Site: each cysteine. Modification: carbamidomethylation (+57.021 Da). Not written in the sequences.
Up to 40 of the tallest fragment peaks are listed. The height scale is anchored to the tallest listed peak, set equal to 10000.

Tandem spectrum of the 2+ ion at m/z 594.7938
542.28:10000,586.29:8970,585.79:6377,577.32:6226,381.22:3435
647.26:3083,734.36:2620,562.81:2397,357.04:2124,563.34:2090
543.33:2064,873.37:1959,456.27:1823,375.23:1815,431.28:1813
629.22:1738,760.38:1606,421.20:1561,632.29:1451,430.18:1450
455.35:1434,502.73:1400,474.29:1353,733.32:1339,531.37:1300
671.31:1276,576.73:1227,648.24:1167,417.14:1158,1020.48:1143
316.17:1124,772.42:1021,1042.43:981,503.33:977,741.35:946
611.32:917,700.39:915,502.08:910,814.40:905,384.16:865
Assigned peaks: y3+ (375.23); y4-H2O+ (456.27); y4+ (474.29); precursor-H2O++ (585.79); y6+ (632.29); y7+ (760.38); b9+ (814.40); b11+ (1042.43)
Matches:
#1 DGAGQQSAVEVK	90%
Chemical formula: C48H81N15O20 | Monoisotopic mass: 1187.5782 Da | Mass error: -4.4 ppm | Intensity explained: 19% | Cleavages seen: 5 of 11 | Protein: PH domain-containing protein (AB1Y20_011736, A0AB34IHD9) | Residues: 199-210 | Taxon: Prymnesium parvum

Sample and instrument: The sample comes from Prymnesium parvum. Recorded for this sample: strain: 12B1; material: lyophilized cell pellet; extract: tryptic peptides (urea/SDS lysate). The proteins had been digested by trypsin. Data were collected with CID fragmentation on Orbitrap Fusion. Low-resolution MS/MS; allow 0.5 m/z on fragment masses.